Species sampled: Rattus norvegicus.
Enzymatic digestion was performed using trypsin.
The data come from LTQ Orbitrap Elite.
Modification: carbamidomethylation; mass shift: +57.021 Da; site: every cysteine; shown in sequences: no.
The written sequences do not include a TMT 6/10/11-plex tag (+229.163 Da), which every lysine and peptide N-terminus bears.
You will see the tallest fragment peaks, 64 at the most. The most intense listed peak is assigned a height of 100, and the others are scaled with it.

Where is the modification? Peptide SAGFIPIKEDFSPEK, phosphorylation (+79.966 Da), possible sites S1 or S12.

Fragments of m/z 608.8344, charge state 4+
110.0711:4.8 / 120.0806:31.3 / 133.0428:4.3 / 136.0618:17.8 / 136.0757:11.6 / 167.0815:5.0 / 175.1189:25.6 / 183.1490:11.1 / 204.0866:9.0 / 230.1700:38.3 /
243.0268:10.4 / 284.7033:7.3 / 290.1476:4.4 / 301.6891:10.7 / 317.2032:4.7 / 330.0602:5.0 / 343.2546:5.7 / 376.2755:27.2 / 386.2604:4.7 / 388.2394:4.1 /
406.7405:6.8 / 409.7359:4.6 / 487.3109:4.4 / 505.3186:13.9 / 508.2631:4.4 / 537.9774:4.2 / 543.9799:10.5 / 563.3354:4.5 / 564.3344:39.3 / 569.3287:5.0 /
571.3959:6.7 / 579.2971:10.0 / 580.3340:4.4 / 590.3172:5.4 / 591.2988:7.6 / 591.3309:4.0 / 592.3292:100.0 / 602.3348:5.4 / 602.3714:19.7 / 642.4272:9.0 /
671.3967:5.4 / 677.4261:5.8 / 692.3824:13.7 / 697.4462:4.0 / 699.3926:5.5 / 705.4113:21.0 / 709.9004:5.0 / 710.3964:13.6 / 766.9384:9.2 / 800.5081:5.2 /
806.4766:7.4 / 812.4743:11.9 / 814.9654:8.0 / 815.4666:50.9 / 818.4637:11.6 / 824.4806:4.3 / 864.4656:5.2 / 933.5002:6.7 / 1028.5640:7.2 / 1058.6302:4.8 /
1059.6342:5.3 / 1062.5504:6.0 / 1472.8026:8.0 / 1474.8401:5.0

Ion(s) b(1) at 317.2032, b(4) at 592.3292 and b(5) at 705.4113: match for S12, no match for S1. The peptide is SAGFIPIKEDFS[+79.9663]PEK, with the modification on S12.

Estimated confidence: very strong, 99%
Peak identities: F immonium = 120.08, intact tag = 230.17, y(3)++ = 301.69, b(1) = 317.20, y(1) = 376.28, b(2) = 388.24, y(5)-H3PO4++ = 409.74, y(2)-H2O = 487.31, y(2) = 505.32, a(4) = 564.33, b(4) = 592.33, int(KED) = 602.33, y(3) = 602.37, y(4)-H3PO4 = 671.40, int(PIKE) = 697.45, b(5) = 705.41, y(8)-H3PO4++ = 710.40, y(9)-H3PO4++ = 766.94, int(PIKED) = 812.47, y(10)-H3PO4++ = 815.47, y(5)-H3PO4 = 818.46